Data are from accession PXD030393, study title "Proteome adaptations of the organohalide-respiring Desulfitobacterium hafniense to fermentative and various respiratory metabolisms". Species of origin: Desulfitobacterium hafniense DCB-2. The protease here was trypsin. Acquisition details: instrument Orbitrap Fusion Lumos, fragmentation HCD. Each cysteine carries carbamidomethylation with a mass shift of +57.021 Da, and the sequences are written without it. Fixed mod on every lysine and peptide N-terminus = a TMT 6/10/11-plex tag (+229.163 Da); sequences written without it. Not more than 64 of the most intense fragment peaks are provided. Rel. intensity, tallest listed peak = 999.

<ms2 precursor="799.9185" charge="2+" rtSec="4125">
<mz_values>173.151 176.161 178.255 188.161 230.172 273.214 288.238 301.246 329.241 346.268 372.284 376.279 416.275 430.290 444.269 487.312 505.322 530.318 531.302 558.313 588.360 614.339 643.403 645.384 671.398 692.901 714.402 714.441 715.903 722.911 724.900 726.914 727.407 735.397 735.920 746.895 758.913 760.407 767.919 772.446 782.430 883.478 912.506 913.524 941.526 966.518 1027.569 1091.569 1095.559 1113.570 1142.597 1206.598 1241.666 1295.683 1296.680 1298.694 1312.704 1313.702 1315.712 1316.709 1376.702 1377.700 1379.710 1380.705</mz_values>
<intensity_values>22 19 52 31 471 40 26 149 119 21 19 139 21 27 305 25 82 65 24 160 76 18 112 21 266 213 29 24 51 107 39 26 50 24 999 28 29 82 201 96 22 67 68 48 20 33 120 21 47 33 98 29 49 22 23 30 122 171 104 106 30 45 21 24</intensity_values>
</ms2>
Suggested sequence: VDNLEM[Oxidation]M[Oxidation]EK (0.99)
Modified residues: oxidation on M6 and oxidation on M7; Calculated monoisotopic mass: 1597.8097 Da; Mass error: +8.0 ppm; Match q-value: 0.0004; Protein match: Transcriptional regulator, LysR family (Dhaf_4911, B8G0G9); Protein positions: 223-231
Identified fragments:
m/z 230.172: cleaved tag
m/z 444.269: b2+
m/z 671.398: b4+
m/z 767.919: precursor-CH4SO++
m/z 558.313: b3+
m/z 301.246: a1+
m/z 376.279: y1+
m/z 329.241: b1+
m/z 643.403: a4+
m/z 505.322: y2+
m/z 588.360: y3-CH4SO+
m/z 883.478: b6-CH4SO+
m/z 530.318: a3+
m/z 1206.598: y8-CH4SO+
m/z 487.312: y2-H2O+
m/z 735.397: y4-CH4SO+
m/z 782.430: b5-H2O+
m/z 416.275: a2+
m/z 1091.569: y7-CH4SO+